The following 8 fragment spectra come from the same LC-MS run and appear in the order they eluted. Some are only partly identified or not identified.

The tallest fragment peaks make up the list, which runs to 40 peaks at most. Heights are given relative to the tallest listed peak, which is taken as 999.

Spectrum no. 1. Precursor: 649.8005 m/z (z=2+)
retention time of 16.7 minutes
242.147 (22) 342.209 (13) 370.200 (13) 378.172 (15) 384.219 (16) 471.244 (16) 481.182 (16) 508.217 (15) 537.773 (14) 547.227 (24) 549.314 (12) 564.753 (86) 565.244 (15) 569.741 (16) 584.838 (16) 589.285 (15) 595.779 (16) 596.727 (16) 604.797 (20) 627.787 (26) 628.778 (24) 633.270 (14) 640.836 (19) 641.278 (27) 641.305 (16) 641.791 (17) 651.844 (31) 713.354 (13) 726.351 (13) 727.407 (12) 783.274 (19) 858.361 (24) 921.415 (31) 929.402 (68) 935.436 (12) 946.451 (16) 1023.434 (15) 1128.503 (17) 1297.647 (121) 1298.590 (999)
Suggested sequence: AVAQAITDEAC[+57.0215]K with a sodium ion in place of a proton (+21.982 Da) (unlocalised) (confidence 40%); other (confidence 60%)
Peak identities:
mz,ion
564.753,y10++
929.402,y8
921.415,b9
858.361,y7
242.147,b3
1128.503,y10

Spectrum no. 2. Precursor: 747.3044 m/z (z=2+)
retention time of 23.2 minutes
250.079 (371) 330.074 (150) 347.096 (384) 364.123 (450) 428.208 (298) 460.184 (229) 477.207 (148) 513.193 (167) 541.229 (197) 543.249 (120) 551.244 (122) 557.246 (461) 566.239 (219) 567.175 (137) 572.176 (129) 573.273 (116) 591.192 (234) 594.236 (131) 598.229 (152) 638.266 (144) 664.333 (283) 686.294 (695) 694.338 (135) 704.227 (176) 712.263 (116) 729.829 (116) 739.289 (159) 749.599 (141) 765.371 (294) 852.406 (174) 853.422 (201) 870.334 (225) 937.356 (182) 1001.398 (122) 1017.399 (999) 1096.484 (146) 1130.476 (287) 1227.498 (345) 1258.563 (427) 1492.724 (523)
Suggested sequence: LADQEESDEINAC[+57.0215] (confidence 80%); other (confidence 20%)
Peak identities:
mz,ion
1017.399,b9
686.294,b6
557.246,b5
364.123,y3
347.096,y3-NH3
250.079,y2
1227.498,b11-NH3
428.208,b4
1130.476,b10
460.184,y4-NH3
870.334,b8-H2O
937.356,y8
477.207,y4

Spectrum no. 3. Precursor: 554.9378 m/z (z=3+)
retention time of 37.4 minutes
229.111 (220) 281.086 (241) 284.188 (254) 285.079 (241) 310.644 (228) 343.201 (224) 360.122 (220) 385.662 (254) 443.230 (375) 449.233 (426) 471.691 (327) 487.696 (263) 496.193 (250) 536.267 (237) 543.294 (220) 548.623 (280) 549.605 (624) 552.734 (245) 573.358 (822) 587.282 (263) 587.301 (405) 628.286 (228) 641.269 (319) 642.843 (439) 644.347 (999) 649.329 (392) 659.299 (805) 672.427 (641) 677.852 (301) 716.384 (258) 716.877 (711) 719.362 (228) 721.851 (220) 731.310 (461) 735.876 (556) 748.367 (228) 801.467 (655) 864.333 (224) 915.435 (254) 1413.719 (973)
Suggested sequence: [+43.0058]-GMQDKQMEVLEAIK (confidence 35%); other (confidence 65%)
Peak identities:
mz,ion
573.358,y5
801.467,y7
672.427,y6
731.310,b6

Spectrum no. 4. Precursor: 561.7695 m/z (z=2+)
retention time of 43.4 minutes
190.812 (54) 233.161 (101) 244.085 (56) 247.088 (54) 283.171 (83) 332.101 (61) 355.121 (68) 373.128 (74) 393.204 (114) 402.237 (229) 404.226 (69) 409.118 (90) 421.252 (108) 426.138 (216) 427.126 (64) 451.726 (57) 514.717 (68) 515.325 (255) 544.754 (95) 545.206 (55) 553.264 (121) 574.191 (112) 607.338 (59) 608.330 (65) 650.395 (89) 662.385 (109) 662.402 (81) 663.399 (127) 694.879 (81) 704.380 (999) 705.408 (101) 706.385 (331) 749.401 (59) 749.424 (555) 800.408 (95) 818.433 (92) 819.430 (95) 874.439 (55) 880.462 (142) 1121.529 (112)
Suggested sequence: DSTNPWFVR at M+1 (confidence 99%)
Chemical formula: C51H72N14O15 | Residues whose order the peaks leave open: D1-T3, F7-R9
Peak identities:
mz,ion
704.380,y5
421.252,y3
819.430,y6 M+1
818.433,y6
404.226,y3-NH3
607.338,y4
451.726,y7-NH3++

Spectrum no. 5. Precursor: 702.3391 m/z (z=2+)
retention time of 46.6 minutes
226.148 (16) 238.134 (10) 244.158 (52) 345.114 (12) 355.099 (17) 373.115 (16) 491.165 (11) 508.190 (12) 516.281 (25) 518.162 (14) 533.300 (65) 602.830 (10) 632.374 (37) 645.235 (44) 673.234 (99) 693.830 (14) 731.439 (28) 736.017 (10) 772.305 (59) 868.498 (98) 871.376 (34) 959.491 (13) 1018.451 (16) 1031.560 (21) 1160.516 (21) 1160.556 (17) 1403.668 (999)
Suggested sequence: C[+39.9949]GATYHVVFAAPK (confidence 70%); other (confidence 30%)
Peak identities:
mz,ion
1403.668,prec
673.234,b6
868.498,y8
533.300,y5
772.305,b7
632.374,y6
871.376,b8
731.439,y7
516.281,y9++
1160.516,b11
1031.560,y9
355.099,b4-H2O
373.115,b4
1018.451,b9
518.162,b5-H2O
693.830,prec-NH3++

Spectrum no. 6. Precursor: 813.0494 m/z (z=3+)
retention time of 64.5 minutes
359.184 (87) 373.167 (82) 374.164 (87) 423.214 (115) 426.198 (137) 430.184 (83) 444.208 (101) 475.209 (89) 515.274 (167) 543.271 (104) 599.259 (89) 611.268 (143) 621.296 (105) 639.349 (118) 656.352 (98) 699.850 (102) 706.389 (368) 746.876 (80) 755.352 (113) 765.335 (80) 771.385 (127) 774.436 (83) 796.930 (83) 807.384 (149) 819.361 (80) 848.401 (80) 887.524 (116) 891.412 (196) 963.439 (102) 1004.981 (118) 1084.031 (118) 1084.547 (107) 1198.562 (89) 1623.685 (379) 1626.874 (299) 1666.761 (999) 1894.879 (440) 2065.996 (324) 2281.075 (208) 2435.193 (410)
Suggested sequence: GVDTGILDPRDTYADASEWEVK (confidence 90%)
Chemical formula: C106H161N27O39 | Error: -7.4 ppm | Residues whose order the peaks leave open: G1-V2, D3-T4, P9-A14, A16-K22
Peak identities:
mz,ion
1666.761,y14
1894.879,y16
2281.075,y20
891.412,y15++
807.384,prec-NH3+++
771.385,b8
543.271,b6
963.439,y8
656.352,b7
430.184,b5
373.167,b4
848.401,y7

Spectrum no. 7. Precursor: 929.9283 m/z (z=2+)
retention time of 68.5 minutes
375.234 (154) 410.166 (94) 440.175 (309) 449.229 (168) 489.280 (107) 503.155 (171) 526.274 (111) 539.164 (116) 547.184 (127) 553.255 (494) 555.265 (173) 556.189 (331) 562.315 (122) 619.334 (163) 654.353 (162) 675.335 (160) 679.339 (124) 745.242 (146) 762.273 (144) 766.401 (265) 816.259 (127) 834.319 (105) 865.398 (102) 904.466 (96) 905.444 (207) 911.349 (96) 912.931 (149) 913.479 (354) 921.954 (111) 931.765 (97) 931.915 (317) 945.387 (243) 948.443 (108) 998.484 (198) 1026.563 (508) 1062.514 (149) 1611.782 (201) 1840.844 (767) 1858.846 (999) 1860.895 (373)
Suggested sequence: DMNGENTAIFFGLSGTGK (confidence 90%)
Chemical formula: C80H123N21O28S | Error: -7.9 ppm | Residues whose order the peaks leave open: D1-E5, N6-T7, S14-K18
Peak identities:
mz,ion
1858.846,prec
1026.563,y10
913.479,y9
766.401,y8
449.229,y5
619.334,y7
745.242,b7-NH3
762.273,b7
547.184,b5
562.315,y6

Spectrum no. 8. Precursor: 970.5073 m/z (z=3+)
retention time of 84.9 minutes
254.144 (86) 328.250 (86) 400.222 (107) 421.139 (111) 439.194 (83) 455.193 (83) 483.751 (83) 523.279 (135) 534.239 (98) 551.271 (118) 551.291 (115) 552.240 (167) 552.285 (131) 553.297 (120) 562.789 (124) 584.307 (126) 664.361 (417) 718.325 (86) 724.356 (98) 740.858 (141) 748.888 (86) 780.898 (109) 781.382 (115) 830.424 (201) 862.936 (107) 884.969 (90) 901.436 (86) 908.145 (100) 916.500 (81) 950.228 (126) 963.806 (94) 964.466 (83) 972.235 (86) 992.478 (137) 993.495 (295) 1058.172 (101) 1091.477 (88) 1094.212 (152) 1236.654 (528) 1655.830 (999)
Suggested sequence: SAQLGDAVQLASLPPAGDILPNKTPC[+57.0215]YI (confidence 90%)
Chemical formula: C129H209N33O41S | Error: -0.1 ppm | Residues whose order the peaks leave open: S1-L4, G5-S12, P14-I19, P21-N22, K23-T24, C26-I28
Peak identities:
mz,ion
1655.830,y15
1236.654,b13-H2O
552.240,y4
992.478,y8
553.297,y9++
781.382,y6
400.222,b4
724.356,b8-H2O
884.969,y16++
455.193,y3

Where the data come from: Peptides were produced with trypsin as the protease.